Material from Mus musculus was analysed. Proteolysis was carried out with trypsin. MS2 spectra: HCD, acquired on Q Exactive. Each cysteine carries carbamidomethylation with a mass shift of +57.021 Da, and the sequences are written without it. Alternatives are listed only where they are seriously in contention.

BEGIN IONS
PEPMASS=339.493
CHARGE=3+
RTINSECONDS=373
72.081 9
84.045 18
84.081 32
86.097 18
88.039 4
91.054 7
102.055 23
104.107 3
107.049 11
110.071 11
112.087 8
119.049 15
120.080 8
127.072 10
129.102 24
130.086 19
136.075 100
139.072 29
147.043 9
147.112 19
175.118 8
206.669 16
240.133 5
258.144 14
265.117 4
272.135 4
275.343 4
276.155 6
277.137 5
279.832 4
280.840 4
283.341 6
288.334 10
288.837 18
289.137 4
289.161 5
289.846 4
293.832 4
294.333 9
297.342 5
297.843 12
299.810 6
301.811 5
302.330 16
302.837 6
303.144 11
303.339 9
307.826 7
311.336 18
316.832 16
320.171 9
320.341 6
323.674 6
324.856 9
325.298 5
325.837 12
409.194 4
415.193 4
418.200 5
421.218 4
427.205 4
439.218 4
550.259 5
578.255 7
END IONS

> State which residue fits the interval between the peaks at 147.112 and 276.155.
The gap amounts to 129.043; the matching residue is glutamate (E) at residue mass 129.043.

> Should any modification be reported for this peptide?
No modification to report.

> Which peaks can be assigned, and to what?
147.112 [y1 +K] | 276.155 [y2 +E] | 439.218 [y3 +Y] | 427.205 [y6(2+) +REE] | 320.171 [b2 +YR] | 578.255 [b4 +EE] | 129.102 [y1-H2O] | 130.086 [y1-NH3] | 258.144 [y2-H2O] | 418.200 [y6-H2O(2+)] | 303.144 [b2-NH3] | 421.218 [a3] | 550.259 [a4] | 415.193 [int(REE)] | 84.045 [imm. E-H2O] | 84.081 [imm. K-NH3] | 102.055 [imm. E] | 112.087 [imm. R-NH3] | 136.075 [imm. Y]

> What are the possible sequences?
{"YREEYEK": "99%"}

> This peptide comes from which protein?
Nebulette (Nebl, Q0II04), residues 304 to 310; number of other genes with the same peptide: 1.

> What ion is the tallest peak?
The ion imm. Y gives the peak at m/z 136.075; it corresponds to the immonium ion of tyrosine.

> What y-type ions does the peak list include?
y1, y2, y3 and y6.

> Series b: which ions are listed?
b2 and b4.